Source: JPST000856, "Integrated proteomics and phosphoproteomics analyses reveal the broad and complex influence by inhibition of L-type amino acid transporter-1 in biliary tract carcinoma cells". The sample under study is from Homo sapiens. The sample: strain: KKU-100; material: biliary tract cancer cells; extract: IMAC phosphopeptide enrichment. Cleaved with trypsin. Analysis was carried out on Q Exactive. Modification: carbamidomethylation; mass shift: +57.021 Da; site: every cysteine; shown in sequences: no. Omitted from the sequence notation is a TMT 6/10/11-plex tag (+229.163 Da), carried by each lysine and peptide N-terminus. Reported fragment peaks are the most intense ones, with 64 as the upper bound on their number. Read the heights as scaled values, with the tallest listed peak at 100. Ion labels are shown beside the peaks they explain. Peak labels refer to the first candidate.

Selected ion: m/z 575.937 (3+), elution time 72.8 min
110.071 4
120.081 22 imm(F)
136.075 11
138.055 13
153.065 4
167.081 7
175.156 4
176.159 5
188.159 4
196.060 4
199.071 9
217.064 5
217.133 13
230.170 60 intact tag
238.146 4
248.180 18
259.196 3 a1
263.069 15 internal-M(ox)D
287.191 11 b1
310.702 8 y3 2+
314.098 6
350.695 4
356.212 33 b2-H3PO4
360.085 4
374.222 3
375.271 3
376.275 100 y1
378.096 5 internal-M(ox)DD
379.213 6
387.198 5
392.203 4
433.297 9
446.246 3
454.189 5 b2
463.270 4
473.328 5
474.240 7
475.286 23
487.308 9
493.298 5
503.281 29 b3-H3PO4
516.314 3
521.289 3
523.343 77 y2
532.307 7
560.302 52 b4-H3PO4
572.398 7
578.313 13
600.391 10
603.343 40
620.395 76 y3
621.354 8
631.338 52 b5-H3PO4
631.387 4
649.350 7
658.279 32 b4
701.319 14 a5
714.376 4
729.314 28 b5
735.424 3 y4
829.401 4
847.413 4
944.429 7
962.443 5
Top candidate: GS(ph)FGAM(ox)DDPFK
Conf.: 99%
Also possible: none
Modifications: phosphorylation on S2 and oxidation on M6 | Elemental formula: C68[13C]8H115N14[15N]2O25PS | Calculated monoisotopic mass: 1724.7887 Da | Cleavages seen: 8 of 10 | Taxon: Homo sapiens | Observed mass: 1724.789 Da | Stretches of unproven order: F3-G4, M6-D7